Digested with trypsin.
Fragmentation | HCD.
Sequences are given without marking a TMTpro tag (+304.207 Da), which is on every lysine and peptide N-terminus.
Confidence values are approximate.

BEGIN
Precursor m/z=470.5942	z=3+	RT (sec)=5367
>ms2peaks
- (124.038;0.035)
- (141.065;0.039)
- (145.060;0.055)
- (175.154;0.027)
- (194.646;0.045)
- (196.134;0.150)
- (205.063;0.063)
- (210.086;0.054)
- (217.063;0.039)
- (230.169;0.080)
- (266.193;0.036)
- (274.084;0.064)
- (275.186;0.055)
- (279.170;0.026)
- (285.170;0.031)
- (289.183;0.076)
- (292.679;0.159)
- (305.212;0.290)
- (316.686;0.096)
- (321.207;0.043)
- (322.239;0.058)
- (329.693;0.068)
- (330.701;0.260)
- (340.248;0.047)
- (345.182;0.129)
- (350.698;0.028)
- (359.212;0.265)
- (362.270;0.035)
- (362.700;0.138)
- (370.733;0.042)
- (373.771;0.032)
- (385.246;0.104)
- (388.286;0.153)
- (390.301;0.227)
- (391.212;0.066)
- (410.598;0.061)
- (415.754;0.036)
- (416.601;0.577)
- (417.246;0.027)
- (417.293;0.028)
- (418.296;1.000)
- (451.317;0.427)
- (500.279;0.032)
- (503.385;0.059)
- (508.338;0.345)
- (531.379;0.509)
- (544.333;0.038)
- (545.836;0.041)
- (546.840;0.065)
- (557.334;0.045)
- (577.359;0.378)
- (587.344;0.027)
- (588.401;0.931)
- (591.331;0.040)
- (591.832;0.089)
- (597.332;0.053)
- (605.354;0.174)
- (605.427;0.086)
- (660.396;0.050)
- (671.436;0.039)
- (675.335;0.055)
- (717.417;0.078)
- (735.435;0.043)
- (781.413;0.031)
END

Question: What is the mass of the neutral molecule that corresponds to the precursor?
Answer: First m/z − 1.00728, then × 3: 1408.761 Da.

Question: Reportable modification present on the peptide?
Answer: Yes, it carries oxidation on M4 and phosphorylation on S5.

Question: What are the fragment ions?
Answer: internal GM[Oxidation] (205.063), y3-H3PO4++ (289.183), whole tag (305.212), y4-H3PO4++ (362.700), a1 (390.301), y5-H3PO4++ (391.212), b1 (418.296), y1 (451.317), a2 (503.385), y2 (508.338), b2 (531.379), y3-H3PO4 (577.359), b3 (588.401), b4-CH4SO (671.436), y3 (675.335), b4 (735.435), y5-H3PO4 (781.413)

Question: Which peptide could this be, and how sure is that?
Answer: LLGM[Oxidation]S[Phospho]GK (prob. 99%)